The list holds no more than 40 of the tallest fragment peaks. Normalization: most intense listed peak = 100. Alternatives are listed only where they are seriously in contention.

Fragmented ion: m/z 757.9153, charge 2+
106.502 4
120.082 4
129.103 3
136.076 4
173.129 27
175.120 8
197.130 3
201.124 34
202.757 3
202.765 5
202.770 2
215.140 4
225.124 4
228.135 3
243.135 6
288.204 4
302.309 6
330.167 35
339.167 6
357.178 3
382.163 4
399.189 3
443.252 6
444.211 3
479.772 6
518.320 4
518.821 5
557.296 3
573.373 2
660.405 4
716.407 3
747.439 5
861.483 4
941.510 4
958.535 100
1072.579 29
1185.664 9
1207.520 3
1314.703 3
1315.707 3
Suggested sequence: SLELNPNSSTALLR
Match confidence: very high, 99%
Elemental formula: C64H111N19O23 | Calculated monoisotopic mass: 1513.8100 Da | Error: +4.0 ppm | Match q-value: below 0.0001 | Protein's organism: Bos taurus | Measured neutral mass: 1513.816 Da
Assignments: 173.129 a2 | 175.120 y1 | 201.124 b2 | 215.140 internal LE-CO | 225.124 internal LE-H2O | 228.135 internal LN | 243.135 internal LE | 288.204 y2 | 330.167 b3 | 339.167 internal ELN-H2O | 357.178 internal ELN | 443.252 b4 | 479.772 y9 2+ | 557.296 b5 | 573.373 y5 | 660.405 y6 | 747.439 y7 | 861.483 y8 | 941.510 y9-NH3 | 958.535 y9 | 1072.579 y10 | 1185.664 y11 | 1314.703 y12 | 1315.707 y12 13C

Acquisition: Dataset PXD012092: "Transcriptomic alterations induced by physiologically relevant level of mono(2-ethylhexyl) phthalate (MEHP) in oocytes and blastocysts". The analysed material came from Bos taurus. The study tests whether a physiologically relevant residual level of MEHP (20 nM) during in vitro maturation of bovine oocytes alters the oocytes and the blastocysts derived from them. The oocytes were matured with or without MEHP for 22 h, and a feasibility proteomic comparison was made on pools of 200 mature oocytes per group (control and MEHP). Sample conditions: material: in vitro matured oocytes (pool of 200). Digest: trypsin. Data acquired on Q Exactive.